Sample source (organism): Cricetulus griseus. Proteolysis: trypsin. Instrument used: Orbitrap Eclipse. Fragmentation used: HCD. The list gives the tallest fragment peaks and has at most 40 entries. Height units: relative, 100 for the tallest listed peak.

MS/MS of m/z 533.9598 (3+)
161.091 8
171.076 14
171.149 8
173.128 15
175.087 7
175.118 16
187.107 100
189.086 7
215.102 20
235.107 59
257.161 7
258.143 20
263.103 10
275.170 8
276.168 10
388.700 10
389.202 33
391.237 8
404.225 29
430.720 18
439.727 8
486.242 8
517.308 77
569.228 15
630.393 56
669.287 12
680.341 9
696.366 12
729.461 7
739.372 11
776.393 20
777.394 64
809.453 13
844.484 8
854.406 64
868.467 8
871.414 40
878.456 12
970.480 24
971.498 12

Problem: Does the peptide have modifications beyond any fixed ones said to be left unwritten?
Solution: Nope.

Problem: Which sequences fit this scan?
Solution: VKVDAGGEDVILQTR
ID confidence: 99%

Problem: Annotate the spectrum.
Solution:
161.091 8 none
171.076 14 none
171.149 8 none
173.128 15 none
175.087 7 none
175.118 16 y1+
187.107 100 none
189.086 7 none
215.102 20 none
235.107 59 none
257.161 7 none
258.143 20 none
263.103 10 none
275.170 8 none
276.168 10 y2+
388.700 10 none
389.202 33 none
391.237 8 none
404.225 29 y3+
430.720 18 none
439.727 8 none
486.242 8 none
517.308 77 y4+
569.228 15 none
630.393 56 y5+
669.287 12 none
680.341 9 none
696.366 12 none
729.461 7 y6+
739.372 11 none
776.393 20 none
777.394 64 none
809.453 13 none
844.484 8 y7+
854.406 64 none
868.467 8 none
871.414 40 b9+
878.456 12 none
970.480 24 b10+
971.498 12 none

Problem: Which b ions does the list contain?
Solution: b9 and b10.